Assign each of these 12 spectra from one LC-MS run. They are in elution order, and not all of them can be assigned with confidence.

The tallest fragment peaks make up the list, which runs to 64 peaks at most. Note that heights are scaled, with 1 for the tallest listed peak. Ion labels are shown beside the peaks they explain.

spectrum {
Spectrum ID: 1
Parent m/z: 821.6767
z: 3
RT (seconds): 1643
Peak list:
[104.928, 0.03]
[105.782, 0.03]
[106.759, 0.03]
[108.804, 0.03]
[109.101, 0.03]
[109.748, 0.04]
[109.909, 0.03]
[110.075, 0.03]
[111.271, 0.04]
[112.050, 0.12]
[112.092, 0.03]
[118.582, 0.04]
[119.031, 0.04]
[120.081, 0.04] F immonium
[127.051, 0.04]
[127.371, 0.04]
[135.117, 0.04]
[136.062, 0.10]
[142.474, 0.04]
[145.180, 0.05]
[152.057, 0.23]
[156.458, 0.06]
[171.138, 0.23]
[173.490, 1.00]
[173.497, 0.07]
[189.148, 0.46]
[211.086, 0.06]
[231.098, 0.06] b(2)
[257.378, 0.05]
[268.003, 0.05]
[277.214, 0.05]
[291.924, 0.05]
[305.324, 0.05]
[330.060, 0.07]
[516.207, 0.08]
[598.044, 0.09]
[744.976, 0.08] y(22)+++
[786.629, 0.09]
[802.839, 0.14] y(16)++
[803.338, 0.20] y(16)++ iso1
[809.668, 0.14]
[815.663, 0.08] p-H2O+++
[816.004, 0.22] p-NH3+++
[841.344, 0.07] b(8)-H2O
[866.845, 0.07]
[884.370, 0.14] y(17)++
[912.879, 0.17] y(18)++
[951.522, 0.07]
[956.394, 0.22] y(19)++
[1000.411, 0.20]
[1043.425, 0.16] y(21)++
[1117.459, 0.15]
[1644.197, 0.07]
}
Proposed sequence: ETFSSSGYGGSDHTDFAANDGGQR
Confidence: high
Not ruled out: none

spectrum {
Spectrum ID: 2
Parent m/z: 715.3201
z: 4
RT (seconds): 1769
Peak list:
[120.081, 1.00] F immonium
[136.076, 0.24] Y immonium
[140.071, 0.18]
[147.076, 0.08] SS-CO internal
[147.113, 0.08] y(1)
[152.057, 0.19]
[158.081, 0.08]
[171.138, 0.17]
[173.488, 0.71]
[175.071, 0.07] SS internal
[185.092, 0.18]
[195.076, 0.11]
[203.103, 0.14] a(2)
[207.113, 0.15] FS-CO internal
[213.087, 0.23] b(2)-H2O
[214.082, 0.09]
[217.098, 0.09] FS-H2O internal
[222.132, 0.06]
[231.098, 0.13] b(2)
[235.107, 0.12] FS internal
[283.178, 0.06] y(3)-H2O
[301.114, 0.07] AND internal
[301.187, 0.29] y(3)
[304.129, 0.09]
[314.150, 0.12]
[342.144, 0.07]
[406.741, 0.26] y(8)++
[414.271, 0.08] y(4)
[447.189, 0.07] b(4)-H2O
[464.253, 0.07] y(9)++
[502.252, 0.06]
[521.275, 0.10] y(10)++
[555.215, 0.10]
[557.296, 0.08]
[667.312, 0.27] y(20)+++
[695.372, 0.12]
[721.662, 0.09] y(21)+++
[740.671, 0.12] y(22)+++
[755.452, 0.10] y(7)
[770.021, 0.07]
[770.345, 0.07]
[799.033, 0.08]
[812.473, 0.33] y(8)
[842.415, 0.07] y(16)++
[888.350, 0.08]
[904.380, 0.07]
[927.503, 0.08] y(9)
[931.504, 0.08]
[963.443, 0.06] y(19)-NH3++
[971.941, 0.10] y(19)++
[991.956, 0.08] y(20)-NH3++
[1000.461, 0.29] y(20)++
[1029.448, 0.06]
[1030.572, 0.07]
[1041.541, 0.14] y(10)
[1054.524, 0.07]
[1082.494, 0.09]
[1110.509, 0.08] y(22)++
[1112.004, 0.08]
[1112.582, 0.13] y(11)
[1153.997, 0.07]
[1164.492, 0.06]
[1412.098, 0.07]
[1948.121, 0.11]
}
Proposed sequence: ETFSSSGYGGSDHTDFAANDGGQRLPGK
Confidence: very high
Not ruled out: none

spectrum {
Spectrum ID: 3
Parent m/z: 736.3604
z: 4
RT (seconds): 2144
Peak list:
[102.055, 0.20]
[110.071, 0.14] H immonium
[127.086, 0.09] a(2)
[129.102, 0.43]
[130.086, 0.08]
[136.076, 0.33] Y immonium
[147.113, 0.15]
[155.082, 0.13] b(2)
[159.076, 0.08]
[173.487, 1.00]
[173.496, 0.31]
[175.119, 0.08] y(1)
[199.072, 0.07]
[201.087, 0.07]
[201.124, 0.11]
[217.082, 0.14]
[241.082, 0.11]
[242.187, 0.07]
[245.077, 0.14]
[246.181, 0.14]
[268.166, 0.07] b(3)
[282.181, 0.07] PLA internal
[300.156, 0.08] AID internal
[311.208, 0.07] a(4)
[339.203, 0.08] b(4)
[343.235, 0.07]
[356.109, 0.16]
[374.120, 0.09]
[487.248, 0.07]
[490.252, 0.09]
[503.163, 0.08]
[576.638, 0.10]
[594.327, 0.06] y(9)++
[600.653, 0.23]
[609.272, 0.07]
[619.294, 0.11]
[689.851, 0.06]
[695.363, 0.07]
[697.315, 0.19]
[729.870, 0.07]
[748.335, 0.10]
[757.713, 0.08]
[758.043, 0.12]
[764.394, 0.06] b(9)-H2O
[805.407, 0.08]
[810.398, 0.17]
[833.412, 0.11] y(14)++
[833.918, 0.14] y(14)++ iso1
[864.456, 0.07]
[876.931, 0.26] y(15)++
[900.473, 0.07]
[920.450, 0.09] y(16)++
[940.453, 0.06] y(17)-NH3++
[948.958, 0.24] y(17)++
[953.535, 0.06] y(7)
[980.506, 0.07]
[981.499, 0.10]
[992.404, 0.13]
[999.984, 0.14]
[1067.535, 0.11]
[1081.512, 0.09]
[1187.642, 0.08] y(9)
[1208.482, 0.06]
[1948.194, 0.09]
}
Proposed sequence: GPLAIDAGSYTGSSGGYNSPHNKNFFKR
Confidence: high
Not ruled out: none

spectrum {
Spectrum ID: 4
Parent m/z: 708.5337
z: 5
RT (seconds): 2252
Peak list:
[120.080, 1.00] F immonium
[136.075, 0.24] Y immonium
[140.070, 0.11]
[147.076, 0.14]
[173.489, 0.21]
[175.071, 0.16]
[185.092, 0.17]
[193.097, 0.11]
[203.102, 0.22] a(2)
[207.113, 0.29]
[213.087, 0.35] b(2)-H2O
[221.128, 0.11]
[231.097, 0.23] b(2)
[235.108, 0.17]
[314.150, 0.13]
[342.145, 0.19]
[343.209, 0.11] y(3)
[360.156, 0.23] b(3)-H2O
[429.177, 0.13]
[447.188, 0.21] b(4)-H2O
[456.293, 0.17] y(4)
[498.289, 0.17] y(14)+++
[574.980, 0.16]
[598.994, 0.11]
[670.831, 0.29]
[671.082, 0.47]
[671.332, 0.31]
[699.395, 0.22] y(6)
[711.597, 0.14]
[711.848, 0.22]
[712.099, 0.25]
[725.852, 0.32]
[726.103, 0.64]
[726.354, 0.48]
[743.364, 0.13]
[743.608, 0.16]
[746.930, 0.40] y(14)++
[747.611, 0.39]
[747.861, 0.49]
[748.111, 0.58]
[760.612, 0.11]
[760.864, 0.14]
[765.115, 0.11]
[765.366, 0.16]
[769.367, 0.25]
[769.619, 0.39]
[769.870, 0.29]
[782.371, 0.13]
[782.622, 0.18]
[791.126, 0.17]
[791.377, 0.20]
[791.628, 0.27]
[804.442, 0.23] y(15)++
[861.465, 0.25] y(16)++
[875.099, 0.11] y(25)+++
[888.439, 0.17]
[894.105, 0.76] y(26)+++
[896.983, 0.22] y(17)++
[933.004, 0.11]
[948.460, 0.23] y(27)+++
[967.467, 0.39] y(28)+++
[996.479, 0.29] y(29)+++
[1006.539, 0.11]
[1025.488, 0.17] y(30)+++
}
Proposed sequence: ETFSSSGYGGSDHTDFAANDGGQRLPGKGWIAPR
Confidence: high
Not ruled out: none

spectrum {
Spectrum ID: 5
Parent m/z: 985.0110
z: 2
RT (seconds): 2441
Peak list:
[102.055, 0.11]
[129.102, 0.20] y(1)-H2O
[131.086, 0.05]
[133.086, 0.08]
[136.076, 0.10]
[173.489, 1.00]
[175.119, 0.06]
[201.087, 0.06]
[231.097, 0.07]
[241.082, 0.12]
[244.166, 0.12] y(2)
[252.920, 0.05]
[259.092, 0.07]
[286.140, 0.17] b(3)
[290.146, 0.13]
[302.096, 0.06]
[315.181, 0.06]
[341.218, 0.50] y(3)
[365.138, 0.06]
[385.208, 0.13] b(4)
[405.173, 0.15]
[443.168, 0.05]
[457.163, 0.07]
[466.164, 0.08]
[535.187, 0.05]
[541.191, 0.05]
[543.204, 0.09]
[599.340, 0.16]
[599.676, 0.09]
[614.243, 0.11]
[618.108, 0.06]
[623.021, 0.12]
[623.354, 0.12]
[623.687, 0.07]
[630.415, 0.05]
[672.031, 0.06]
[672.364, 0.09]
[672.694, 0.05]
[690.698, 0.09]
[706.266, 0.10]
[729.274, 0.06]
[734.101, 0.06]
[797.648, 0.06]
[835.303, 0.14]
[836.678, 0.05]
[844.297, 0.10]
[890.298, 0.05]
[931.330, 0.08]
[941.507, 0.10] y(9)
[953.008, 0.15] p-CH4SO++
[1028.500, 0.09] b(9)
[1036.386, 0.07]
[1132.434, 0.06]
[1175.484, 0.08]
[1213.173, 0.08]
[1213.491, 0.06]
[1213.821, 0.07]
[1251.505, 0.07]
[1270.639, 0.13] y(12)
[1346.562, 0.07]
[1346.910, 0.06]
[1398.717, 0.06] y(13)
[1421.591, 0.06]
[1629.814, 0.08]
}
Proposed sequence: ADVVWKDVDGVSM[Oxidation]PIPPK
Confidence: high
Not ruled out: none

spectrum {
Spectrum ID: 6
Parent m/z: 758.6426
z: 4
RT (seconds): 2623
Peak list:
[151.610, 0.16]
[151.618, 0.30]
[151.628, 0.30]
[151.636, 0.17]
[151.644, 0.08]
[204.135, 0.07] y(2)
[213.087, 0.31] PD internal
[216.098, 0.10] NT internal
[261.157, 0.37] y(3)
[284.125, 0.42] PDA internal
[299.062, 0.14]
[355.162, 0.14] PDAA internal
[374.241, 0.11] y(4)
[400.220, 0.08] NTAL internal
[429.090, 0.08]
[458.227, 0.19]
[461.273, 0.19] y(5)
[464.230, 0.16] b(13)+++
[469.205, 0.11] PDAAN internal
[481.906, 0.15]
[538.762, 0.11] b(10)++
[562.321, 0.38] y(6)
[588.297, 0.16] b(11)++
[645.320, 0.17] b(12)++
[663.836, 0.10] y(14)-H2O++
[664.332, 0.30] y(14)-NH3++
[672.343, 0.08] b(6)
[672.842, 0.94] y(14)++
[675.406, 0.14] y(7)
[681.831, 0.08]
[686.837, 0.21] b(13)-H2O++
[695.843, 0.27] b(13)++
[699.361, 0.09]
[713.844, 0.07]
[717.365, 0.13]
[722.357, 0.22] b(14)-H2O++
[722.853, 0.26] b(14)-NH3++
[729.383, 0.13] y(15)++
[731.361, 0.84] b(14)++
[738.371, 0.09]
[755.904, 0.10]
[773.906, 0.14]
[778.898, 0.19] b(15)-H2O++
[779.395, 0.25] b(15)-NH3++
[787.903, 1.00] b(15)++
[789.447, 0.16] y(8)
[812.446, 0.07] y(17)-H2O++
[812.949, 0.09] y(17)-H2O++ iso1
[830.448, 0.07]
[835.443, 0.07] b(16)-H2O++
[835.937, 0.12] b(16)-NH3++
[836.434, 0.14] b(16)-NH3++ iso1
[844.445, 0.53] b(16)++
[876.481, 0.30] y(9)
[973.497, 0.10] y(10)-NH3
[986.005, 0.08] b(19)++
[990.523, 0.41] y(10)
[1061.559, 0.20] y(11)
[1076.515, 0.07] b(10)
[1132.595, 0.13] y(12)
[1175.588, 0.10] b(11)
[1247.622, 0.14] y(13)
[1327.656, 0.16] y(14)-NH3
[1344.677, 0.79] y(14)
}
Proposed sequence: RTKNGDSGM[Oxidation]LVNTALLPDAANSNITSIGGK
Confidence: very high
Not ruled out: none

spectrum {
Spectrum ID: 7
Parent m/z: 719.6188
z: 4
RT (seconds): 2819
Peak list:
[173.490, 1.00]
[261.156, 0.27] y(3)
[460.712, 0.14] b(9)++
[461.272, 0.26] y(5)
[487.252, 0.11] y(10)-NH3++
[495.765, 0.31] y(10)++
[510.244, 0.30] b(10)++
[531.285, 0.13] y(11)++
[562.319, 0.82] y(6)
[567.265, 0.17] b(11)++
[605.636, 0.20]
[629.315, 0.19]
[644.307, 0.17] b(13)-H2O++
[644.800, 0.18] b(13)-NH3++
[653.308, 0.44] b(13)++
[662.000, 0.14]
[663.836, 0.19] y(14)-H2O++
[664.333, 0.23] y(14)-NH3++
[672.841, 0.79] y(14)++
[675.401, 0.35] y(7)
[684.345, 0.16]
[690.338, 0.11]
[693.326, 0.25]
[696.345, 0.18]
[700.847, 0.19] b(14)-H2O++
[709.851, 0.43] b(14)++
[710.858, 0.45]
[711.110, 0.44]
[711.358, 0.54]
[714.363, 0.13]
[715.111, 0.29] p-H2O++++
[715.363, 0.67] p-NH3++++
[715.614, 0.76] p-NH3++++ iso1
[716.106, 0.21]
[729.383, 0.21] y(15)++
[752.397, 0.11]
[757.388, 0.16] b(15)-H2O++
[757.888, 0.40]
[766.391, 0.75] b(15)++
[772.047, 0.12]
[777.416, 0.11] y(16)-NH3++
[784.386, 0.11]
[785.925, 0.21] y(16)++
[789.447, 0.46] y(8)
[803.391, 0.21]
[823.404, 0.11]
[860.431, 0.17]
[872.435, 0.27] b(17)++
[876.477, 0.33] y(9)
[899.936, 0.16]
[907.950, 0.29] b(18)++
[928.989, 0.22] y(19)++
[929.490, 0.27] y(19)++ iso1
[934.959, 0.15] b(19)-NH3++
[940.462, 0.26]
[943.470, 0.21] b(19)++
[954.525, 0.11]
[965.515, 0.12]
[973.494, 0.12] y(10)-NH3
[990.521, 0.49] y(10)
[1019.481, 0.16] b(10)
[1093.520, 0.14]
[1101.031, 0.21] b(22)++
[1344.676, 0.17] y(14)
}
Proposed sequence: TKNGDSGM[Oxidation]LVNTALLPDAANSNITSIGGK
Confidence: very high
Not ruled out: none

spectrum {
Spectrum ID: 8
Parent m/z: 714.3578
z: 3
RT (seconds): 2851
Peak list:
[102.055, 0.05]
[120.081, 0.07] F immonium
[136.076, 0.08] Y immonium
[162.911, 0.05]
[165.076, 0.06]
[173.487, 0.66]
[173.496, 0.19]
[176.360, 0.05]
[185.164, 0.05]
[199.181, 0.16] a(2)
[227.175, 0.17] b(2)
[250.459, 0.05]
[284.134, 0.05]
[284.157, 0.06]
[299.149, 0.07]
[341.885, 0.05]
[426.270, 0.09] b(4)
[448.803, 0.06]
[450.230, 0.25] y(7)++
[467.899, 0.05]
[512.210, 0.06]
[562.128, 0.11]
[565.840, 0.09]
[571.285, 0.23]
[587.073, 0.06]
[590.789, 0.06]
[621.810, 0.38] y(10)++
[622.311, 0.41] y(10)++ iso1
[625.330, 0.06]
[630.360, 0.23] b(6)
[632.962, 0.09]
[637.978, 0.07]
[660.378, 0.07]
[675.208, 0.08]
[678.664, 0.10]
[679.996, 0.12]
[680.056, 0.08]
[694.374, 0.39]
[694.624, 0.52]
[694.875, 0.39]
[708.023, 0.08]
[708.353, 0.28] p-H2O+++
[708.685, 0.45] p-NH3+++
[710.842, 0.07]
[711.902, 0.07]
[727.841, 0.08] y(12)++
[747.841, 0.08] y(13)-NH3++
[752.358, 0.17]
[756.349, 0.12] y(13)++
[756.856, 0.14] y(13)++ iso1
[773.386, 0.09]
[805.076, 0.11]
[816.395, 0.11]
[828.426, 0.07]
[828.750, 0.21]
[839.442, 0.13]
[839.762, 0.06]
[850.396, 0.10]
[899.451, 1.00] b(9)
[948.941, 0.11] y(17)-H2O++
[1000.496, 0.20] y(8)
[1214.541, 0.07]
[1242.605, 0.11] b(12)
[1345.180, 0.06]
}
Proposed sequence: ILAQGFGPDNQTPDYTYLK
Confidence: high
Not ruled out: none

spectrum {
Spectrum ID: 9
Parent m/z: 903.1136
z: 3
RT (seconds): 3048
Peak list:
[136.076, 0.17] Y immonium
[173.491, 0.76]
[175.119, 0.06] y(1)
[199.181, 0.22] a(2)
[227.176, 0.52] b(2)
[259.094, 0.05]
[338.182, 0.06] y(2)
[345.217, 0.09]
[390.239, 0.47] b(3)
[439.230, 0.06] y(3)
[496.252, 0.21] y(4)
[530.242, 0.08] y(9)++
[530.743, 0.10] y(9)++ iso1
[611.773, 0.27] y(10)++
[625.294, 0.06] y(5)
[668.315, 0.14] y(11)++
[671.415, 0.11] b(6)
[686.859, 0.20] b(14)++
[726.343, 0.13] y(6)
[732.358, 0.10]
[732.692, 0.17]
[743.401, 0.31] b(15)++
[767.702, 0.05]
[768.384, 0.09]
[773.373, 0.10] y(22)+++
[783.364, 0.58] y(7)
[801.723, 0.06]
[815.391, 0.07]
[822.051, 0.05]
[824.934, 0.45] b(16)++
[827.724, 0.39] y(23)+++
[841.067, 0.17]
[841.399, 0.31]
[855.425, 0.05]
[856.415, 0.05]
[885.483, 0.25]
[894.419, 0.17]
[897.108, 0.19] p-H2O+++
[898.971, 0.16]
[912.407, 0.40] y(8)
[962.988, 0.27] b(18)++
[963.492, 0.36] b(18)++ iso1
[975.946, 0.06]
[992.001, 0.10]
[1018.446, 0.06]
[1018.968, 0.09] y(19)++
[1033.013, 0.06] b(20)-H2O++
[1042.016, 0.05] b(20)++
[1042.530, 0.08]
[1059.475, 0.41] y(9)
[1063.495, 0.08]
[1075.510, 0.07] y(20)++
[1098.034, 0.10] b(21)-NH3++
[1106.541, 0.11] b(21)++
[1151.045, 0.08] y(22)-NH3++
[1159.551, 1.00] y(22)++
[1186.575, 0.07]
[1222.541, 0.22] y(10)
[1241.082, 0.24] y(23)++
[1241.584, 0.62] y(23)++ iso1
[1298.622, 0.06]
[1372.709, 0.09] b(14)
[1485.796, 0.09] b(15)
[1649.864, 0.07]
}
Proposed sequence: ILYPALSAKGDDGALYFEGTEGTYR
Confidence: very high
Not ruled out: none

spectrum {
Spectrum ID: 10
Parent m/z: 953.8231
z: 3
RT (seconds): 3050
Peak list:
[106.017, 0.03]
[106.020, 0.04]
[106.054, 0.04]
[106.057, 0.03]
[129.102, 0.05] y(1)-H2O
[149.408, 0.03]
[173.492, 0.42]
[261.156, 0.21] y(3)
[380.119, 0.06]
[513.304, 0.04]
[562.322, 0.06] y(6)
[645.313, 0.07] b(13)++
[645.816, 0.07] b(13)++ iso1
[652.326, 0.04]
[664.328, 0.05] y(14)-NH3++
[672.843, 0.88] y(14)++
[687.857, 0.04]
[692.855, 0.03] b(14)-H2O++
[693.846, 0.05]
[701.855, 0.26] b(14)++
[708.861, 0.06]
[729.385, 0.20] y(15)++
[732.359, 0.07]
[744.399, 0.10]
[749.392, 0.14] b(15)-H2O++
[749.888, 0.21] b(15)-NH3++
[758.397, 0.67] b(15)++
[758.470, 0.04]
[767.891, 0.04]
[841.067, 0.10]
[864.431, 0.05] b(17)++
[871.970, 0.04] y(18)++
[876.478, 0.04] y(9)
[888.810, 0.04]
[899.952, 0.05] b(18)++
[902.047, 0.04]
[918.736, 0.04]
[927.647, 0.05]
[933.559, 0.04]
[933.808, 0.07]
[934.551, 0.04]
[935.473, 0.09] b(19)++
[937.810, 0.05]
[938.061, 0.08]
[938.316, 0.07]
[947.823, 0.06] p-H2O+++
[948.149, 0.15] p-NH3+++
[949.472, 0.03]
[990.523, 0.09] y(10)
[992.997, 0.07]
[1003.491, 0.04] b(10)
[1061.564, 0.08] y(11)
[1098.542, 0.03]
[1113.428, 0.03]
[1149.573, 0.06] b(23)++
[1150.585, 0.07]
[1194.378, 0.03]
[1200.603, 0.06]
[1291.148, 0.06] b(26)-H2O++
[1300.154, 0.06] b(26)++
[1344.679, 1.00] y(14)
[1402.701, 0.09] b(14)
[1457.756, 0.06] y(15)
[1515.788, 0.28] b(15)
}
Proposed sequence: TKNGDSGMLVNTALLPDAANSNITSIGGK
Confidence: high
Not ruled out: none

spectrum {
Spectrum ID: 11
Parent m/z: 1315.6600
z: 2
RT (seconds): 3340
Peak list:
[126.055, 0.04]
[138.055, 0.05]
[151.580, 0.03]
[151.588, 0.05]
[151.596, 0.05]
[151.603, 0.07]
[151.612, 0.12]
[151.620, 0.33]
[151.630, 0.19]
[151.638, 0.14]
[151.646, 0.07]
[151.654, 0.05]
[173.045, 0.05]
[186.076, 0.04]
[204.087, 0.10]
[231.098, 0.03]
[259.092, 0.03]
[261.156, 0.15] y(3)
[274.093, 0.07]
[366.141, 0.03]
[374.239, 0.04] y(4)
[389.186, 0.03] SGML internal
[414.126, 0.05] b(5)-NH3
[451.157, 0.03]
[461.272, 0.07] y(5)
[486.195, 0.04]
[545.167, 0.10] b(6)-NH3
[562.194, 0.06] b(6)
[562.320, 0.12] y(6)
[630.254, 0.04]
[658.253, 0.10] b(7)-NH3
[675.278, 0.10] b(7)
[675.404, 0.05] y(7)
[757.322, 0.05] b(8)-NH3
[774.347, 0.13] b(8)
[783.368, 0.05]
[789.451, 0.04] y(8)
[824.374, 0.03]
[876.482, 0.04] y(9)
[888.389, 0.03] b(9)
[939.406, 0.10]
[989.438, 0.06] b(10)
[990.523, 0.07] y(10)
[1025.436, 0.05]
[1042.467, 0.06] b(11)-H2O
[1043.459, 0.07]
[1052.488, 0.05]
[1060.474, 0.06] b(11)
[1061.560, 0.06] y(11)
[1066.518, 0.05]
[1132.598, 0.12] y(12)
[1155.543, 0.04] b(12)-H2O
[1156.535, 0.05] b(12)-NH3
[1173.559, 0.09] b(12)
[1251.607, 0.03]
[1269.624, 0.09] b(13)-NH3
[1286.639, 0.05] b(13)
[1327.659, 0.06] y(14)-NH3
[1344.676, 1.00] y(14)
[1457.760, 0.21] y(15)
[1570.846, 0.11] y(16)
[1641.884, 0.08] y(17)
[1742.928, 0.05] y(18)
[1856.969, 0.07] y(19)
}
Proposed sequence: NGDSGMLVNTALLPDAANSNITSIGGK
Confidence: very high
Not ruled out: none

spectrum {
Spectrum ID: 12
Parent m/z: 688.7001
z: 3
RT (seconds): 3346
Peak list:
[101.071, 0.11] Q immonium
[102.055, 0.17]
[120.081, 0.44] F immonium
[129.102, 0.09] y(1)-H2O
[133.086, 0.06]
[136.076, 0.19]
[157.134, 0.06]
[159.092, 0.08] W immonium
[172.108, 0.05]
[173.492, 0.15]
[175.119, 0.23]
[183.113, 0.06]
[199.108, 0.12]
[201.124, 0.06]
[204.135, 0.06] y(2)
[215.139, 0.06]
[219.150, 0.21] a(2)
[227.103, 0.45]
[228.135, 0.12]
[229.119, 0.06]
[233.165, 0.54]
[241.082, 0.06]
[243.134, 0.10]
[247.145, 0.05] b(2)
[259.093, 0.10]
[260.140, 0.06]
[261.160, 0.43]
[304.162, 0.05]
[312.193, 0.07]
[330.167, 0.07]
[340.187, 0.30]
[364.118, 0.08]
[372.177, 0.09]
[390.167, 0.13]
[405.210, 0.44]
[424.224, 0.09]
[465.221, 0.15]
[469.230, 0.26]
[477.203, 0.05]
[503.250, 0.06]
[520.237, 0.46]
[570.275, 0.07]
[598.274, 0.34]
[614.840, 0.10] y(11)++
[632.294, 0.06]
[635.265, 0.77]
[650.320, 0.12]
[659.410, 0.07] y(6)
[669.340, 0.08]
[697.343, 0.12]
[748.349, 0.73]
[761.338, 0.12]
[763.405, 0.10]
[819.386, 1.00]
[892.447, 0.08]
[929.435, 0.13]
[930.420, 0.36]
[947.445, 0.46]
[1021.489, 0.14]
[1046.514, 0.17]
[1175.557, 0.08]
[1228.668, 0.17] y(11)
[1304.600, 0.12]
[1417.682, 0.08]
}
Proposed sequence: FVM[Oxidation]TDLLPGTWQVLKDGK
Confidence: low
Not ruled out: none
Probable co-eluting peptide: IFYPEIEEVQALDDTER/3 at m/z 689.67, with y(1) 175.119, b(2) 261.160, y(2) 304.162, y(3) 405.210, b(3) 424.224, y(4) 520.237, y(5) 635.265, b(5) 650.320, y(6) 748.349, b(6) 763.405, y(7) 819.386, b(7) 892.447, y(8) 947.445, b(8) 1021.489, y(9) 1046.514, y(10) 1175.557, y(11) 1304.600, y(12) 1417.682

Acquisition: The peptides result from digestion with trypsin. The instrument in this experiment was Orbitrap Fusion; ions were fragmented by HCD.